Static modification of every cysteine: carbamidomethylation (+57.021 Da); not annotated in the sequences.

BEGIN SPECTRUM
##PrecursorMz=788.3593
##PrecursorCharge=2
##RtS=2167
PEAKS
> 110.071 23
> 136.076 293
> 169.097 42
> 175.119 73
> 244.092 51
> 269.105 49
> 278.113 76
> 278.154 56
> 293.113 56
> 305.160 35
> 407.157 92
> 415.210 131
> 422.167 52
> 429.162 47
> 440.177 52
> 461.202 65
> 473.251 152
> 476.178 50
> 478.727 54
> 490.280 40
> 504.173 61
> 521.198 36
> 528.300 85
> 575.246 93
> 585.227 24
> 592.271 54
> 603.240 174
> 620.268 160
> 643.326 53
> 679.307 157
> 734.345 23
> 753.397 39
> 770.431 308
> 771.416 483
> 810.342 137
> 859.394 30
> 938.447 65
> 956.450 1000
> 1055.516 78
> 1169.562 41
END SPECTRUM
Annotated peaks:
110.071: imm H
136.076: imm Y
244.092: int. EN
269.105: int. HM
278.113: b3
278.154: y2
293.113: int. YE
407.157: b4
415.210: y3
429.162: int. PTDD
478.727: y8++
504.173: b5-NH3
521.198: b5
528.300: y4
592.271: a6
603.240: b6-NH3
620.268: b6
643.326: y5
679.307: int. PTDDIH
859.394: y7
938.447: y8-H2O
956.450: y8
1055.516: y9
1169.562: y10
Peptide: GGYENVPTDDIHMK
Assignment confidence: firm
Modified residues: none
Elemental formula: C67H102N18O24S
Calculated mass: 1574.7035 Da
Matched intensity: 64%
Backbone bonds with an ion: 9 of 13
Protein match: Procollagen-lysine,2-oxoglutarate 5-dioxygenase 2 (PLOD2, O00469)
Location: 601-614
Taxon: Homo sapiens

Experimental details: Organism(s): Homo sapiens. Fragmentation method: HCD.